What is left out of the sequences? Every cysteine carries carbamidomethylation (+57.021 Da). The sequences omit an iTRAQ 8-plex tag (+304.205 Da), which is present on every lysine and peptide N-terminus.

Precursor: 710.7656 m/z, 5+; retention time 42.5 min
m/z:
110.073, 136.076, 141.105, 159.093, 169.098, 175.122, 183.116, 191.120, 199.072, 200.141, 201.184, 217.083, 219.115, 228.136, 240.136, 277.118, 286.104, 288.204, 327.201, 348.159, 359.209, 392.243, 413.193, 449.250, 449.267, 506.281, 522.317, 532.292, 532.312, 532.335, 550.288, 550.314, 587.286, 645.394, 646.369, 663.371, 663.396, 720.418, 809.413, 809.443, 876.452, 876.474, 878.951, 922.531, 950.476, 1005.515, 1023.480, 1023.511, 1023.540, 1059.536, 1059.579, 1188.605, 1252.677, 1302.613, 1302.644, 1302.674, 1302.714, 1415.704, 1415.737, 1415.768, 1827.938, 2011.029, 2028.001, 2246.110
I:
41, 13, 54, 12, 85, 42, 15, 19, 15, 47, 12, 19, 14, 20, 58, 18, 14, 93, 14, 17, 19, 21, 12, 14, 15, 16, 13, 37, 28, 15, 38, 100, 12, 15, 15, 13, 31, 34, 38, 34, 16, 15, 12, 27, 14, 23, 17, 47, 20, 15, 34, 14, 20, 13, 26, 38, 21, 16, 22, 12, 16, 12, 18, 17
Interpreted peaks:
- y1 +R, 175.122
- y2 +I, 288.204
- y4 +MI, 532.335
- y5 +N, 646.369
- y6 +Y, 809.443
- y7 +L, 922.531
- y8 +H, 1059.579
- y9 +E, 1188.605
- y10 +N, 1302.674
- y11 +L, 1415.737
- y14++ +GFH, 878.951
- y15 +A, 1827.938
- y17 +EA, 2028.001
- y19 +AF, 2246.110
- y25++, 1415.704
- b1 +S, 392.243
- b2 +G, 449.267
- b3 +T, 550.314
- b4 +I, 663.396
- b5 +G, 720.418
- b8 +SSE, 1023.540
- b3-H2O, 532.312
- b4-H2O, 645.394
- b7-H2O, 876.474
- b8-H2O, 1005.515
- a3, 522.317
- PA internal, 169.098
- SE-H2O internal, 199.072
- LN-CO internal, 200.141
- SE internal, 217.083
- AF internal, 219.115
- LN internal, 228.136
- PAA internal, 240.136
- FE internal, 277.118
- AGFH internal, 413.193
- PAAFEA internal, 587.286
- H immonium, 110.073
- Y immonium, 136.076
Ranking: {"SGTIGSSELPAAFEAAGFHLNEHLYNMIIR": "99%"}
Modified residues: only the fixed ones | Elemental formula: C152[13C]7H245N42[15N]O47S | Matched intensity: 67% | Cleavages seen: 20 of 29 | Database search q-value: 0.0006 | Protein match: EF-hand domain-containing protein (PCYOX1, A0ABI7ZTT2)

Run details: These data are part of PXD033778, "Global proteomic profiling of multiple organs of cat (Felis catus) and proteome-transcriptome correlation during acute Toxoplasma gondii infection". The sample originates from Felis catus. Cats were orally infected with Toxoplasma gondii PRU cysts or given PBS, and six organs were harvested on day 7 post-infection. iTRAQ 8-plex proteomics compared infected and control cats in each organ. Sample conditions: time: 7 days post-infection. Digestion was done with trypsin. MS/MS acquired on TripleTOF 5600.